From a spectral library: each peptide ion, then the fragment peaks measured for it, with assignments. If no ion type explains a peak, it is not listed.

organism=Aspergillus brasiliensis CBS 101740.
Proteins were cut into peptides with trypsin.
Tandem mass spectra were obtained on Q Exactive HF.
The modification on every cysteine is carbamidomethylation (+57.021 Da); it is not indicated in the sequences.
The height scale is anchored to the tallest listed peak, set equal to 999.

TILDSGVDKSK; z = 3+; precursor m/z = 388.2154
84.081 85 immonium K-NH3
86.097 723 immonium L/I
129.102 218 y1-H2O
130.086 45 y1-NH3
147.112 75 y1
187.144 999 a2
201.122 120 int LD-CO
215.138 65 b2
229.117 146 int LD
244.129 118 int DK
360.699 49 y7++
362.239 99 y3
477.266 82 y4
720.381 140 y7
835.404 158 y8
Match confidence: 0.99

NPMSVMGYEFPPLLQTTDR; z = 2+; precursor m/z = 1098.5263
175.119 135 y1
212.103 123 b2
325.134 81 b3-H2O
326.116 80 b3-NH3
343.143 232 b3
412.164 317 b4-H2O
413.150 139 b4-NH3
415.201 67 int PMSV
430.176 98 b4
501.250 75 a5
511.230 449 b5-H2O
529.241 77 b5
620.297 99 y5
733.378 84 y6
943.513 155 y8
1023.541 125 y9-NH3
1040.572 999 y9
1187.636 513 y10
1316.679 343 y11
1479.734 201 y12
1536.767 552 y13
1667.799 527 y14
1766.850 140 y15
1853.883 135 y16
1854.895 186 y16 M+1
Match confidence: 0.99